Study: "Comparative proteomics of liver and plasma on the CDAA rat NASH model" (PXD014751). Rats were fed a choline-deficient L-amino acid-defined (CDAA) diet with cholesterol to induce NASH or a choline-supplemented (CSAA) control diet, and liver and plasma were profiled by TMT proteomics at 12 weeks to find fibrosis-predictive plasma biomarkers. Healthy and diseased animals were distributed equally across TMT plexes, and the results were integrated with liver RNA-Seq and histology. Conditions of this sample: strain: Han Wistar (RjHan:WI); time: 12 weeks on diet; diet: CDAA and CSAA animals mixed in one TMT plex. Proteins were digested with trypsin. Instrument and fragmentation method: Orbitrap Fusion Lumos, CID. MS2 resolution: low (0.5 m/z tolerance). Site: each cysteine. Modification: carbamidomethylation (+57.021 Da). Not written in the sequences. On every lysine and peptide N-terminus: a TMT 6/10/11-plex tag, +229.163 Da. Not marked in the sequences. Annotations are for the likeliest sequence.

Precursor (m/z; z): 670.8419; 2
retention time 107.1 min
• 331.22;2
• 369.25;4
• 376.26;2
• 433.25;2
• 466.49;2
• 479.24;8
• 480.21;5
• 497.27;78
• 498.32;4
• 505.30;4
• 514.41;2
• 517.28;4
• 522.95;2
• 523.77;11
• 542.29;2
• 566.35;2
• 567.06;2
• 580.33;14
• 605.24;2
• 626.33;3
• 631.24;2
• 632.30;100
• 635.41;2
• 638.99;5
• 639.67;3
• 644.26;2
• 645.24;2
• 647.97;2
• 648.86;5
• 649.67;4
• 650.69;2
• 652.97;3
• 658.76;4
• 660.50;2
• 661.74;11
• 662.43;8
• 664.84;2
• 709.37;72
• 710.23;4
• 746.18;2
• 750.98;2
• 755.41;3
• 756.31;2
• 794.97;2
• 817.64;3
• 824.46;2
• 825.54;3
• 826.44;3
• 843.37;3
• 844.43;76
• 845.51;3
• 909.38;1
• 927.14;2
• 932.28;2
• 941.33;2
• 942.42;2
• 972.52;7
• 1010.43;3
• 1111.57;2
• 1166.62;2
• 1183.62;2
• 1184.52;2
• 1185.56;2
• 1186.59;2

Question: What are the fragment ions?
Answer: 369.25 (y3) | 497.27 (y4) | 709.37 (y6) | 1010.43 (y8) | 331.22 (b1) | 517.28 (b2) | 632.30 (b3) | 844.43 (b5) | 972.52 (b6) | 479.24 (y4-H2O) | 826.44 (b5-H2O) | 661.74 (precursor-H2O++) | 498.32 (y4 isotope) | 710.23 (y6 isotope) | 845.51 (b5 isotope)

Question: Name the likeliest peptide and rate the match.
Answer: TWDPDQPPR, probability 0.99

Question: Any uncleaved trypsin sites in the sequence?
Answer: No site was missed.